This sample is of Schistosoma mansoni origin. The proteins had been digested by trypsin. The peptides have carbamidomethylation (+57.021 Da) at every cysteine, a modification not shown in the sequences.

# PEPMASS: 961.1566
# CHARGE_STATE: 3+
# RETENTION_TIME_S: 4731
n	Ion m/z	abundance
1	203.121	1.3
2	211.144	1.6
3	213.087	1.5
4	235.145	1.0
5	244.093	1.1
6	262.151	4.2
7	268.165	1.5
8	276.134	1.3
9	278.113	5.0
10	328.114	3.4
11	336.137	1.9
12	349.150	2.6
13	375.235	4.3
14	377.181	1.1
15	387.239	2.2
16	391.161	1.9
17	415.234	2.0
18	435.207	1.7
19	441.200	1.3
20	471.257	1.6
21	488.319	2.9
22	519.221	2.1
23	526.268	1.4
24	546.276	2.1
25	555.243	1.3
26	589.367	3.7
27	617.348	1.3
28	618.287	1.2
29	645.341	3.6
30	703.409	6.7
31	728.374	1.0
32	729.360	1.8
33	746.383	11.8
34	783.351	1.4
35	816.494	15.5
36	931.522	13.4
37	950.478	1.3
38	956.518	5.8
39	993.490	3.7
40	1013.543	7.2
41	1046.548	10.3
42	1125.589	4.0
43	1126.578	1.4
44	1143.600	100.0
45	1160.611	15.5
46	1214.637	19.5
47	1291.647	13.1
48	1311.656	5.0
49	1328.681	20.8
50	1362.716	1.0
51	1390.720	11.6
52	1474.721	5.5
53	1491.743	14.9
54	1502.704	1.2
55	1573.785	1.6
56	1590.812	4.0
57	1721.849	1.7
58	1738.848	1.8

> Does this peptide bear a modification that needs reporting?
The answer is no.

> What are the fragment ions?
262.151 y2 +SR | 375.235 y3 +L | 488.319 y4 +L | 589.367 y5 +T | 703.409 y6 +N | 816.494 y7 +L | 931.522 y8 +D | 1046.548 y9 +D | 1143.600 y10 +P | 1214.637 y11 +A | 1328.681 y12 +N | 1491.743 y13 +Y | 1590.812 y14 +V | 1721.849 y15 +M | 471.257 b5 | 746.383 b7 +FQ | 956.518 b9 +PI | 1013.543 b10 +G | 1160.611 b11 +F | 1291.647 b12 +M | 1390.720 b13 +V | 1738.848 b16 +YNA | 1125.589 y10-H2O | 1126.578 y10-NH3 | 1311.656 y12-NH3 | 1474.721 y13-NH3 | 1573.785 y14-NH3 | 211.144 b2-NH3 | 268.165 b3-NH3 | 728.374 b7-H2O | 729.360 b7-NH3 | 1362.716 a13 | 213.087 int. PD | 244.093 int. GAD | 276.134 int. FQ | 278.113 int. YN | 328.114 int. PDD | 336.137 int. GFM | 349.150 int. YNA | 377.181 int. VYN | 391.161 int. DFQ | 415.234 int. PIGF | 435.207 int. GFMV | 441.200 int. PDDL | 546.276 int. PIGFM | 555.243 int. PDDLN | 645.341 int. PIGFMV

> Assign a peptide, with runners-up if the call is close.
1. KVGADFQPIGFMVYNAPDDLNTLLSR (0.99)

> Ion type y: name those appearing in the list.
y2, y3, y4, y5, y6, y7, y8, y9, y10, y11, y12, y13, y14 and y15.

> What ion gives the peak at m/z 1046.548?
m/z 1046.548 is y9: the last 9 residues (DDLNTLLSR), charge 1+.

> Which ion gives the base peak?
The m/z 1143.600 peak is y10, meaning the last 10 residues (PDDLNTLLSR), charge 1+.